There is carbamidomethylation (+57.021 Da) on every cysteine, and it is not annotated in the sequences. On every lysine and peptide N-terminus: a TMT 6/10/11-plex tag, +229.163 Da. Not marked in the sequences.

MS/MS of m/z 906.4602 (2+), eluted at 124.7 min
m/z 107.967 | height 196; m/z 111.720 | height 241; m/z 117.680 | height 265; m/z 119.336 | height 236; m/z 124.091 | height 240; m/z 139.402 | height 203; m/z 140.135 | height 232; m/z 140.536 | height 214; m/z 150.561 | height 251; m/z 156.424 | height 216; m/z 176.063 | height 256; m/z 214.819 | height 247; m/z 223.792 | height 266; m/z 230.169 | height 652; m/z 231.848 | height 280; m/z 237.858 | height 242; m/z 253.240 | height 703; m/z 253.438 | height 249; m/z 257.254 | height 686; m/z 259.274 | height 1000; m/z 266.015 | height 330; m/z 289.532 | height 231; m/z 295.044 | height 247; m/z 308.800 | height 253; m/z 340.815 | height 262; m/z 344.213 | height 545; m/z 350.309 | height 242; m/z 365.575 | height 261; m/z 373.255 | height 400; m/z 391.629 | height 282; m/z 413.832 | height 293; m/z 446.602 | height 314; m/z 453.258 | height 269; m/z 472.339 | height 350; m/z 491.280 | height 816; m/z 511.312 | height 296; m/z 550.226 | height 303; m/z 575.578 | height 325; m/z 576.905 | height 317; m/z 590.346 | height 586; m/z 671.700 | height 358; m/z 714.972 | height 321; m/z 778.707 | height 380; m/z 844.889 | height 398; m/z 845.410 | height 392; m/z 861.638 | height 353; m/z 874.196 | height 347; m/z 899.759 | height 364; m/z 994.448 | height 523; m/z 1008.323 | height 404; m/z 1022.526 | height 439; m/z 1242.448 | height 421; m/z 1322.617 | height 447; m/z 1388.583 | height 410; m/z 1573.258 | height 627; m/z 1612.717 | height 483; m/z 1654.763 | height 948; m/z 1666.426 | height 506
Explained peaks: 373.26 [y3 +VVR], 845.41 [y7], 344.21 [b1 +N], 491.28 [b2 +F], 590.35 [b3 +V], 230.17 [cleaved tag]
Potential peptides:
  NFVVYDDQNDVVR (prob. 90%)
PTMs: only the fixed ones
Calculated mass: 1810.9053 Da
Intensity explained: 15%
Bonds covered: 5 of 12
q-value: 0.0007
Protein: Nidogen (Entactin) (MGAL_10B003086, A0A8B6HLK7)
Position in protein: 264-276
Neutral mass: 1810.906 Da
Order taken from the database: V4-D6, D7-D10, V11-R13

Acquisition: The origin of the sample is Mytilus galloprovincialis. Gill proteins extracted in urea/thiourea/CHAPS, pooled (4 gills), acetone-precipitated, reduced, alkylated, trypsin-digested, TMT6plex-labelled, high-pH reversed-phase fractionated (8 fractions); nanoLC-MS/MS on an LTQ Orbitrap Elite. Sample details: run type: fraction series; material: gills; mixed conditions: control, solvent control (acetone) and TDCPP 10 µg/L at 7 and 28 days; extract: high pH reversed-phase peptide fraction; fraction: fraction 3. Proteins were digested with trypsin. Run on LTQ Orbitrap Elite.